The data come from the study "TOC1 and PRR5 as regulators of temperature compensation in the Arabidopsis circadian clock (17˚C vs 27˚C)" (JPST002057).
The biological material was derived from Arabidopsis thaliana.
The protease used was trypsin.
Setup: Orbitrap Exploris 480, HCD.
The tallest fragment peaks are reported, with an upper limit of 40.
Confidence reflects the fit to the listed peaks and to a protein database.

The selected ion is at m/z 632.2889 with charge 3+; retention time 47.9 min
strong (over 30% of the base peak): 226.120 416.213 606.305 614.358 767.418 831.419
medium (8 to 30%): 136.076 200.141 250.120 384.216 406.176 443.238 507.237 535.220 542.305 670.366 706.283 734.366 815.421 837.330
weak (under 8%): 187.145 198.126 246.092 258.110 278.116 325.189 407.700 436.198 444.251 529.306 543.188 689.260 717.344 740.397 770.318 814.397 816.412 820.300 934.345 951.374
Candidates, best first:
1. NYQEGNMNIPQVAM(ox)NR (high, 99%)
Chemical formula: C77H123N25O27S2; Error: -0.7 ppm; Backbone bonds with an ion: 11 of 15; Measured neutral mass: 1893.845 Da; Residues the ladder does not order: N1-Y2, G5-N6, M14-R16
Peak annotations: 767.418 y7-CH4SO, 831.419 y7, 416.213 y7++, 606.305 y5, 226.120 internal-PQ, 250.120 a2, 507.237 y4, 734.366 y6, 542.305 y5-CH4SO, 670.366 y6-CH4SO, 837.330 b7, 406.176 b3, 706.283 b6, 136.076 imm. Y, 443.238 y4-CH4SO, 384.216 y7-CH4SO++, 535.220 b4, 689.260 b6-NH3, 278.116 b2, 820.300 b7-NH3, 246.092 internal-NM, 934.345 b8-NH3, 717.344 y6-NH3, 325.189 internal-NIP, 198.126 internal-PQ-CO, 407.700 y7-NH3++, 951.374 b8, 258.110 internal-QE, 436.198 y3, 814.397 y7-NH3